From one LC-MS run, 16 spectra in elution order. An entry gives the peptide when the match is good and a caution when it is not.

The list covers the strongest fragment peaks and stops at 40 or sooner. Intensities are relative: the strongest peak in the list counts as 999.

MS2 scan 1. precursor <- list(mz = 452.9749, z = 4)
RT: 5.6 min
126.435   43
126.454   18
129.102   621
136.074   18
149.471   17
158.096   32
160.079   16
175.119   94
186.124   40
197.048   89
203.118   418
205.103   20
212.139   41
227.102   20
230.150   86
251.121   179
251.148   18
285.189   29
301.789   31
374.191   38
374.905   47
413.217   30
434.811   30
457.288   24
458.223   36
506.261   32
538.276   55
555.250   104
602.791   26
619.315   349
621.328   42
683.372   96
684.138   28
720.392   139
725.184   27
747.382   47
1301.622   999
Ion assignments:
  175.119 y1
  251.121 a2
  374.191 y6++
  457.288 y4-CH4SO
  538.276 y9++
  555.250 internal PEGRD
  602.791 y10++
  747.382 y6
  1301.622 y11
Assignment: FMTKPEGRDPEAM(ox)KR [0.90]
Modified residues: oxidation on M13
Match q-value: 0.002
Protein: S-methyl-5'-thioadenosine phosphorylase (SMACR_06132, A0A8S8ZEG2)
Observed mass: 1807.870 Da

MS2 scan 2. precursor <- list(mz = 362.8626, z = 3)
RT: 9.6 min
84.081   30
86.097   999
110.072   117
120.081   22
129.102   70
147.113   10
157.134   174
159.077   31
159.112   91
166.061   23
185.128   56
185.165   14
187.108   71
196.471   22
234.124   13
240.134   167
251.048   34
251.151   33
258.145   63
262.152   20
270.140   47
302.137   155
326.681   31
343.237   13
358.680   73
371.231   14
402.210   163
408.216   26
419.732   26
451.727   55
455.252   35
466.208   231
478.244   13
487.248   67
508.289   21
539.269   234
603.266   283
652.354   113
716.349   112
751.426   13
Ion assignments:
  86.097 Imm-L/I
  110.072 Imm-H
  157.134 a2
  159.077 internal AS
  159.112 internal SV-CO
  185.128 b2
  187.108 internal SV
  240.134 internal ASV-H2O
  251.151 internal IH
  258.145 internal ASV
  262.152 y2
  270.140 y5-CH4SO++
  302.137 y5++
  326.681 y6-CH4SO++
  358.680 y6++
  371.231 b4
  402.210 y4-CH4SO
  408.216 y7++
  419.732 y8-CH4SO++
  451.727 y8++
  455.252 y9-CH4SO++
  466.208 y4
  478.244 y9-H2O++
  487.248 y9++
  539.269 y5-CH4SO
  603.266 y5
  652.354 y6-CH4SO
  716.349 y6
  751.426 y7-CH4SO
Assignment: IASVIHGM(ox)SR [0.99]
Modified residues: oxidation on M8
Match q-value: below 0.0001
Protein: NAD-dependent epimerase/dehydratase domain-containing protein (SMACR_07303, A0A8S8ZPY3)
Observed mass: 1085.566 Da

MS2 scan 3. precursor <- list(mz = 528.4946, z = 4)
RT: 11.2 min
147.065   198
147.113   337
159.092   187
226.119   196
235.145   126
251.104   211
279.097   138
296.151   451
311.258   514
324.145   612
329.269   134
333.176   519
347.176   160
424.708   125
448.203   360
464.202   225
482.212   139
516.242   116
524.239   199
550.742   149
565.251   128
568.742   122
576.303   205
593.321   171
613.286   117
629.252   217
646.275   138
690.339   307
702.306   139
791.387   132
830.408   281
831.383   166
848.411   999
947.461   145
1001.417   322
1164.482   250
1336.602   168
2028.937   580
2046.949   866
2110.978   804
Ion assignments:
  147.113 y1
  159.092 Imm-W
  251.104 internal DY-CO
  279.097 internal DY
  296.151 a2
  324.145 b2
  333.176 y3
  424.708 y8++
  448.203 y4
  464.202 b4-H2O
  482.212 b4
  524.239 p-NH3++++
  565.251 b5-CH4SO
  576.303 y5
  613.286 y11++
  629.252 b5
  690.339 y6
  702.306 b12-H2O++
  791.387 y7
  830.408 y8-H2O
  831.383 y8-NH3
  848.411 y8
  1001.417 b8
  1164.482 b9
  1336.602 y12-H2O
Assignment: HWGTM(ox)KEDYVGTNKDGEK [0.99]
Modified residues: oxidation on M5
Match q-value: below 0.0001
Protein: Pathogen-related protein (SMACR_04517, A0A8S8ZL41)
Observed mass: 2109.949 Da

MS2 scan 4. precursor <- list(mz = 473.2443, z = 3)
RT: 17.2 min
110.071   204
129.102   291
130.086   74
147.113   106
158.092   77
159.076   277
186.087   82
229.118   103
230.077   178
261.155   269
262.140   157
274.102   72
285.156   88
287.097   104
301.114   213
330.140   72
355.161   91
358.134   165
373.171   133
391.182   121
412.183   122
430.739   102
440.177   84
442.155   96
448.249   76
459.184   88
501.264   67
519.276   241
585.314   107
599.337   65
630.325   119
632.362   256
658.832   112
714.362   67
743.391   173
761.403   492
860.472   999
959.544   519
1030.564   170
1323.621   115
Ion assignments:
  129.102 y1-H2O
  130.086 y1-NH3
  147.113 y1
  158.092 internal NA-CO
  159.076 b2
  186.087 internal NA
  229.118 internal VE
  230.077 internal DN
  262.140 y2
  274.102 b3
  285.156 internal NAV
  287.097 internal GDN
  301.114 internal DNA
  358.134 internal GDNA
  373.171 y3-H2O
  391.182 y3
  430.739 y7++
  442.155 b5-NH3
  459.184 b5
  501.264 y4-H2O
  519.276 y4
  630.325 y11++
  632.362 y5
  658.832 y12++
  743.391 y6-H2O
  761.403 y6
  860.472 y7
  959.544 y8
  1030.564 y9
Assignment: TGDNAVVEIKEDK [0.99]
Modified residues: none
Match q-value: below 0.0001
Protein: Clp ATPase C-terminal domain-containing protein (SMACR_05731, A0A8S8ZH05)
Observed mass: 1416.711 Da

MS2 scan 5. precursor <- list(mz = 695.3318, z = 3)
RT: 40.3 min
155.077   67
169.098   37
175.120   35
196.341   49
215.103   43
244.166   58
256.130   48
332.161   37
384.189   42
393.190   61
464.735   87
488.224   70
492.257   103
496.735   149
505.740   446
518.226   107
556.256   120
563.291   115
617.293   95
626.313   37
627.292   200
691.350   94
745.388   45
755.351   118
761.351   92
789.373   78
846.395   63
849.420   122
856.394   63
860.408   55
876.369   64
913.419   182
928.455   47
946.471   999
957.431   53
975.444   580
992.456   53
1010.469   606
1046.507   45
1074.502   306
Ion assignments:
  169.098 internal PA
  175.120 y1
  215.103 b2
  256.130 internal PGT
  332.161 internal PAY
  384.189 internal PGTQ
  393.190 y3
  488.224 b9++
  492.257 y4-CH4SO
  496.735 y9-H2O++
  505.740 y9++
  518.226 internal PAYGE
  556.256 y4
  563.291 y5-CH4SO
  617.293 internal PAYGEV
  626.313 b6
  627.292 y5
  691.350 y6-CH4SO
  755.351 y6
  789.373 b7
  846.395 b8
  849.420 y8-CH4SO
  856.394 y7
  913.419 y8
  946.471 y9-CH4SO
  957.431 b9-H2O
  975.444 b9
  992.456 y9-H2O
  1010.469 y9
  1046.507 a10
  1074.502 b10
Assignment: VDDKPAYGEVPGTQAYAM(ox)R [0.99]
Modified residues: oxidation on M18
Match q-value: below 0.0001
Protein: Uncharacterized protein (SMACR_00628, A0A8S8ZR78)
Observed mass: 2082.974 Da

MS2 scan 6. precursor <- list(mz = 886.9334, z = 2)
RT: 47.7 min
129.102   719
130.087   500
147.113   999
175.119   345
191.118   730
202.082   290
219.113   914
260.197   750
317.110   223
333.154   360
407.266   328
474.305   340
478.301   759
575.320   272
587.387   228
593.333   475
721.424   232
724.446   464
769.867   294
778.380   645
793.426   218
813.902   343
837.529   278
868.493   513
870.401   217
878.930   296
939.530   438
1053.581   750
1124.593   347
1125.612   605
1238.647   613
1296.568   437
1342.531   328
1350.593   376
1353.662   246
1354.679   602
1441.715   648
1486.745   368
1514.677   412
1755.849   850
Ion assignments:
  129.102 y1-H2O
  130.087 y1-NH3
  147.113 y1
  191.118 a2
  202.082 internal NS
  219.113 b2
  260.197 y2
  317.110 internal NSD
  333.154 b3
  407.266 y3
  478.301 y4
  575.320 y5-H2O
  593.333 y5
  721.424 y6
  868.493 y7
  939.530 y8
  1053.581 y9
  1238.647 y11
  1353.662 y12
Assignment: FANSDNANAFKDAFIK [0.99]
Modified residues: none
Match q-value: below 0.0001
Protein: RanBD1 domain-containing protein (SMACR_01879, A0A8S8ZYP0)
Observed mass: 1771.852 Da

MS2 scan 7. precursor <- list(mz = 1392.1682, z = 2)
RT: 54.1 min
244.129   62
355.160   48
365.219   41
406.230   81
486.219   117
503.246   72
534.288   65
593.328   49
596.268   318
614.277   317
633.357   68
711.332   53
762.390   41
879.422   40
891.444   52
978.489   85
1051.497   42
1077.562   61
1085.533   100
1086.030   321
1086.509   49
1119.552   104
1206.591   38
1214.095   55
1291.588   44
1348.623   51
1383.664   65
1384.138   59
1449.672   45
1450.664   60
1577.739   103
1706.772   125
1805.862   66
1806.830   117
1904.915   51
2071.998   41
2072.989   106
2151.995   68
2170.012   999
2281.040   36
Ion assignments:
  244.129 internal DK
  365.219 internal PPAV
  406.230 y4
  486.219 b4
  534.288 y5
  593.328 internal PPAVVE
  596.268 b5-H2O
  614.277 b5
  633.357 y6
  711.332 b6
  762.390 y7
  879.422 b8
  891.444 y8
  978.489 b9
  1077.562 b10
  1085.533 y22++
  1119.552 y10
  1206.591 b11
  1291.588 y12
  1348.623 y13
  1383.664 p-NH3++
  1449.672 y14
  1450.664 y14 isotope
  1577.739 y16
  1706.772 y17
  1904.915 y19
  2072.989 y21
Assignment: (ac)-AEDKQPPAVVEGATGGDVEEEVQSTAK [0.99]
Modified residues: acetylation on the N-terminus
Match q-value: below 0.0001
Protein: Nascent polypeptide-associated complex subunit alpha-like UBA domain-containing protein (SMACR_04835, A0A8S8ZVA1)
Observed mass: 2782.322 Da

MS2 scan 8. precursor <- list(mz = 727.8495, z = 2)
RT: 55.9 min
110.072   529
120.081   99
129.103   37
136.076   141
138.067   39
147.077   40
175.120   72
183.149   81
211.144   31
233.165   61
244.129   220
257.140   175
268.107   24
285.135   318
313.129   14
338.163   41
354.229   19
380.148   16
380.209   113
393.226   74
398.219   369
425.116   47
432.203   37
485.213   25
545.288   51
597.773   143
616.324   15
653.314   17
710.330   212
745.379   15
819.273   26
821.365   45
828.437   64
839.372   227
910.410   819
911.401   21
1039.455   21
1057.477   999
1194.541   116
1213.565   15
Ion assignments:
  110.072 Imm-H
  120.081 Imm-F
  175.120 y1
  233.165 a2
  257.140 internal FH-CO
  285.135 internal FH
  380.209 b3-H2O
  393.226 y3
  398.219 b3
  432.203 internal FHF
  485.213 internal HFAE
  545.288 b4
  597.773 y10++
  616.324 b5
  653.314 y5
  710.330 y6
  821.365 y7-H2O
  839.372 y7
  910.410 y8
  1057.477 y9
  1194.541 y10
Assignment: LFHFAEGMEFAR [0.99]
Modified residues: none
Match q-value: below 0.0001
Protein: Nudix hydrolase domain-containing protein (SMACR_08825, A0A8S8ZEF6)
Observed mass: 1453.684 Da

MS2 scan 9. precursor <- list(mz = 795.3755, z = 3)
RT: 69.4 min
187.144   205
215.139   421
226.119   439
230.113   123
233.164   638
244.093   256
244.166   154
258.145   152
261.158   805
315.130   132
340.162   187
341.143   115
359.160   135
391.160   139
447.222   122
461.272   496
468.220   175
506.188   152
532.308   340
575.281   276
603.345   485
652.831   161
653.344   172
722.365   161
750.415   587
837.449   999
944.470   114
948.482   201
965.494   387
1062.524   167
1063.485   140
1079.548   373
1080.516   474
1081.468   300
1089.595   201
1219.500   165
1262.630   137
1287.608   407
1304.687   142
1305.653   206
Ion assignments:
  226.119 internal PQ
  230.113 internal AAS
  233.164 a2
  244.093 internal DQ
  258.145 y5-NH3++
  261.158 b2
  315.130 internal ADQ
  340.162 internal PQN
  341.143 internal QDP
  391.160 internal DQF
  447.222 b4
  461.272 y4
  468.220 internal PQNQ
  506.188 internal DQFD
  532.308 y5
  575.281 b5
  603.345 y6
  652.831 y12++
  750.415 y7
  837.449 y8
  948.482 y9-NH3
  965.494 y9
  1062.524 y10-NH3
  1079.548 y10
Assignment: FLADQFDQDPQNQSFAASLNK [0.99]
Modified residues: none
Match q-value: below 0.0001
Protein: DNA ligase (SMACR_00082, A0A8S8ZKB7)
Observed mass: 2383.105 Da

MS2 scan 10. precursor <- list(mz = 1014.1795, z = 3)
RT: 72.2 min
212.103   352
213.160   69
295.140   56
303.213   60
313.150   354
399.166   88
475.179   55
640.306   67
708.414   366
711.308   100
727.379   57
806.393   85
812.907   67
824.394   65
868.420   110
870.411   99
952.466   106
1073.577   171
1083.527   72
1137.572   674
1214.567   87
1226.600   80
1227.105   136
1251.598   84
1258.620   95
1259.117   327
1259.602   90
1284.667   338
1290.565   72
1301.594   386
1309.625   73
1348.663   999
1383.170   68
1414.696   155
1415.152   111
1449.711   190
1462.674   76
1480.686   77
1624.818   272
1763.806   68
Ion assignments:
  213.160 b2
  295.140 internal PNT-H2O
  303.213 y2
  313.150 internal PNT
  399.166 internal PWD
  640.306 internal PWDIQ
  711.308 internal PNTPWD
  870.411 y6
  1073.577 y9-CH4SO
  1137.572 y9
  1251.598 y10
  1258.620 y21++
  1284.667 y11-CH4SO
  1348.663 y11
  1414.696 y24++
  1449.711 y12
  1763.806 y15
Assignment: VLPNTPWDIQLDQATPNPGIQM(ox)YEKR [0.90]
Modified residues: oxidation on M22
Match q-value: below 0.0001
Protein: glucokinase (SMACR_01265, A0A8S8ZXR2)
Observed mass: 3039.517 Da

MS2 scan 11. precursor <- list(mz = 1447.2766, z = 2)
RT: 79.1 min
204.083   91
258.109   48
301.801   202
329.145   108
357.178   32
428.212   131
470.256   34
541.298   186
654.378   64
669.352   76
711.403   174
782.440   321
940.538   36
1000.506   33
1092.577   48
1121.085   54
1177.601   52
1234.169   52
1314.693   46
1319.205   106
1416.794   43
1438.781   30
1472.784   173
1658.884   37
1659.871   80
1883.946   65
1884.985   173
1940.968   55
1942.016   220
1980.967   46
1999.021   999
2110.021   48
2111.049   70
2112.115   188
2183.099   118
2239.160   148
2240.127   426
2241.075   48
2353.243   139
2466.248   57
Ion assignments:
  258.109 b3
  329.145 b4
  357.178 internal ADAV
  428.212 b5
  541.298 b6
  654.378 b7
  711.403 b8
  782.440 b9
  1438.781 p-NH3++
  1472.784 y14
  1658.884 y15
  1884.985 y17
  1942.016 y18
  1999.021 y19
  2112.115 y20
  2240.127 y22
  2353.243 y23
Assignment: AADAVLLGAIGGPEWGTSSTVRPEQGLLK [0.90]
Modified residues: none
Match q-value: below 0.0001
Protein: 3-isopropylmalate dehydrogenase (LEU1, Q6TWC4)
Observed mass: 2892.539 Da

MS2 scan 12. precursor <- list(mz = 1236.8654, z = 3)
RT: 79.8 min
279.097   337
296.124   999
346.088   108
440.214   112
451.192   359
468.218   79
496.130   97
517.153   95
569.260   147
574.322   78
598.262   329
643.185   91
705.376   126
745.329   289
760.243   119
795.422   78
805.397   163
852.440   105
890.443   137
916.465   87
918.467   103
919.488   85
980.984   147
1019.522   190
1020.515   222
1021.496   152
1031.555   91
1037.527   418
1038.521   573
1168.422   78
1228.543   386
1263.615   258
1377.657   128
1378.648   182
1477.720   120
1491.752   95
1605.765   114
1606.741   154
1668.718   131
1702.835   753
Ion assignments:
  279.097 y2-NH3
  296.124 y2
  346.088 internal DDD
  440.214 internal PEGGV
  451.192 b6-NH3
  468.218 b6
  598.262 b7-NH3
  745.329 b8-NH3
  890.443 b9
  1037.527 b10
  1263.615 b12
  1377.657 b14
  1605.765 b16
Assignment: NAGPGAFFKFPEGGVESSGNGGAGNSFGDAGNDDDLYN [0.60] or other [0.40]
Observed mass: 3707.574 Da

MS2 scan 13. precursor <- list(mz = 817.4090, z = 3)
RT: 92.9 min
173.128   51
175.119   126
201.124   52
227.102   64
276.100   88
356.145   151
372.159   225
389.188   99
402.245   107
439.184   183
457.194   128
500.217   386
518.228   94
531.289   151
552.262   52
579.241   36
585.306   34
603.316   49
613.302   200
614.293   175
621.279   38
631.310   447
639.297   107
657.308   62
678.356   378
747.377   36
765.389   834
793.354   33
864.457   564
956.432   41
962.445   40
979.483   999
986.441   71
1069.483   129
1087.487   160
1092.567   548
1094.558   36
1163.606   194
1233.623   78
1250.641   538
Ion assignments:
  173.128 internal IS-CO
  175.119 y1
  201.124 internal IS
  227.102 internal PE
  276.100 internal M(ox)Q
  356.145 internal PEE
  372.159 b3-H2O
  389.188 internal LM(ox)Q
  402.245 y3
  457.194 internal PEET
  500.217 b4-H2O
  518.228 b4
  531.289 y4
  603.316 a5
  613.302 b5-H2O
  631.310 b5
  657.308 internal PEETIS
  678.356 y5
  747.377 y6-H2O
  765.389 y6
  864.457 y7
  979.483 y8
  986.441 b8
  1069.483 b9-H2O
  1087.487 b9
  1092.567 y9
  1163.606 y10
  1250.641 y11
Assignment: ELM(ox)QLPEETISAIDVSFENIR [0.99]
Modified residues: oxidation on M3
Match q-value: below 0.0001
Protein: Histidine biosynthesis trifunctional protein (SMACR_02870, A0A8S8ZWA6)
Observed mass: 2449.205 Da

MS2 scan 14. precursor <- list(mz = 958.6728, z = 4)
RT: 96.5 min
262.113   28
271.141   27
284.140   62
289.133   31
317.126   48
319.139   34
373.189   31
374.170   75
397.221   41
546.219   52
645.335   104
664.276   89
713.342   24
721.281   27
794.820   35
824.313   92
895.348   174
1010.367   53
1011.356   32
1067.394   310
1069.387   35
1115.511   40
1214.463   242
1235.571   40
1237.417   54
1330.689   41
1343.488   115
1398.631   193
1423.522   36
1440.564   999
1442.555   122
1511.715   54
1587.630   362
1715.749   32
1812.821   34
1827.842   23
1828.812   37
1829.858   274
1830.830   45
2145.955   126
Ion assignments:
  271.141 internal NGV
  284.140 internal PW
  289.133 y5++
  317.126 b4
  319.139 internal FNG
  374.170 internal FPE
  397.221 internal PWL
  546.219 internal PEFGD
  664.276 y6
  713.342 b7
  824.313 y7
  895.348 y8
  1010.367 y9
  1067.394 y10
  1214.463 y11
  1343.488 y12
  1423.522 y13-NH3
  1440.564 y13
  1587.630 y14
  1827.842 b18
  2145.955 b21
Assignment: GAGMPWLGAVHGSDTNYIFNGVFPEFGDAC(cam)SEEDGK [0.90]
Modified residues: carbamidomethylation on C30
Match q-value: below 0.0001
Protein: Carboxylesterase type B domain-containing protein (SMACR_05619, A0A8S8ZQJ7)
Observed mass: 3830.662 Da

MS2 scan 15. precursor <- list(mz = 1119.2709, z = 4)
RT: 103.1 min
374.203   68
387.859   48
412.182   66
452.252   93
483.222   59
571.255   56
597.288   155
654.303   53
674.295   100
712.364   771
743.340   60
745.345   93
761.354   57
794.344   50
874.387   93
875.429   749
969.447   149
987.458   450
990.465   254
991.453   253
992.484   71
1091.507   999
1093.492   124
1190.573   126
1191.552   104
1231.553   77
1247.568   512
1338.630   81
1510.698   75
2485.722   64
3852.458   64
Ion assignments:
  452.252 y4
  597.288 internal PVIDGD
  654.303 b6-H2O
  712.364 y6
  874.387 b8
  875.429 y7
  969.447 b9-H2O
  987.458 b9
  990.465 y8
  1091.507 y9
  1190.573 y10
  1247.568 b11
Assignment: EIADKDSDIPYPGSSTAPIYM(ox)WSPVIDGDFVTDYPYSAFK [0.60] or other [0.40]
Observed mass: 4473.054 Da

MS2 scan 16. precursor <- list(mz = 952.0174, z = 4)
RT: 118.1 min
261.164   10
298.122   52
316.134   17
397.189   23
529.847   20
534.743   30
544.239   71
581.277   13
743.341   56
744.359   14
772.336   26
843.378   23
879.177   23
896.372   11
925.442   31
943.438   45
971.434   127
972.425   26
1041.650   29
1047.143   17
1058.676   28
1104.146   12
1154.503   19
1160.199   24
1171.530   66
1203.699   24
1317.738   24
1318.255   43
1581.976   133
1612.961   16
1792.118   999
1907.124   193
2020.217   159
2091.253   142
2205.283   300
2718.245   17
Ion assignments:
  397.189 internal PPMA
  529.847 y9++
  544.239 internal PMSLD
  925.442 b10-H2O
  943.438 b10
  1041.650 y9-NH3
  1058.676 y9
  1160.199 y21++
  1171.530 b12
  1203.699 y22++
  1317.738 y24++
  1581.976 y14
  1792.118 y16
  1907.124 y17
  2020.217 y18
  2091.253 y19
Assignment: SLPPMASSTAPMPMSLDAIDPIPALELPPPIIPLRR [0.90]
Modified residues: none
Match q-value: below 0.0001
Protein: Ankyrin repeat protein nuc-2 (SMACR_06722, A0A8S8ZSB0)
Observed mass: 3804.040 Da

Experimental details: Biological source: Sordaria macrospora. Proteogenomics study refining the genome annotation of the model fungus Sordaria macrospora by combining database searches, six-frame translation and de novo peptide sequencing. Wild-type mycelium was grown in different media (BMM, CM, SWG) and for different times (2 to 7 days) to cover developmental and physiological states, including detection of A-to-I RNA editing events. Sample conditions: strain: R19027 (wild type); genotype: wild type; genome: PRJNA391581; material: mycelium; time: 7 days; medium: BMM liquid medium; method: trypsin digestion, pH 8. Protease for the digest: trypsin.